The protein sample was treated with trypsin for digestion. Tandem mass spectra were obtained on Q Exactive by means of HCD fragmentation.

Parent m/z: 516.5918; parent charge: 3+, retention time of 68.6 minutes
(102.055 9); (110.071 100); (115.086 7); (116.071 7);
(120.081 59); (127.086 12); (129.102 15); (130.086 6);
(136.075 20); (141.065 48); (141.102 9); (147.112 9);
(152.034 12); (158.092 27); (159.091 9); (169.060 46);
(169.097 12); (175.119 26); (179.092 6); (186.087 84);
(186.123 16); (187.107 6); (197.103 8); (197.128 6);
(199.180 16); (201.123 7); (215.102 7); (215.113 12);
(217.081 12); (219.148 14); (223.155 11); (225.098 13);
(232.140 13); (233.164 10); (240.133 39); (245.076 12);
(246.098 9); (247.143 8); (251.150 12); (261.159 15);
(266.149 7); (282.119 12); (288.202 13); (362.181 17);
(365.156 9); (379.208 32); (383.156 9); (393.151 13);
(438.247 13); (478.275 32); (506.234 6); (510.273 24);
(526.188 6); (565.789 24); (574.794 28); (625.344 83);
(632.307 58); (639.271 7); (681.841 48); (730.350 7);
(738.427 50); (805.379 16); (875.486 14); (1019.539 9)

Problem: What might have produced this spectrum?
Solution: ANVDEGSHLFVFGR (high)

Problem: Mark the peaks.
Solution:
imm(H): 110.07
b2: 186.09
y5: 625.34
imm(F): 120.08
y11++: 632.31
y6: 738.43
y12++: 681.84
b2-NH3: 169.06
y3: 379.21
y4: 478.28
y10++: 574.79
a2: 158.09
y1: 175.12
y9++: 510.27
y10-H2O++: 565.79
y3-NH3: 362.18
LF internal: 261.16
y7: 875.49
FV-CO internal: 219.15
y2: 232.14
y7++: 438.25
SH internal: 225.10
DE-CO internal: 217.08
HL internal: 251.15
GSH internal: 282.12
y2-NH3: 215.11
DE internal: 245.08
HL-CO internal: 223.16
LF-CO internal: 233.16
b4-NH3: 383.16
y9: 1019.54
imm(E): 102.06
FV internal: 247.14
SH-CO internal: 197.10
VD internal: 215.10
y13-NH3++: 730.35
VD-CO internal: 187.11

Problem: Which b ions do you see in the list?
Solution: b2.

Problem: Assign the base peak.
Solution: The peak at m/z 110.071 belongs to imm(H), i.e. the immonium ion of histidine.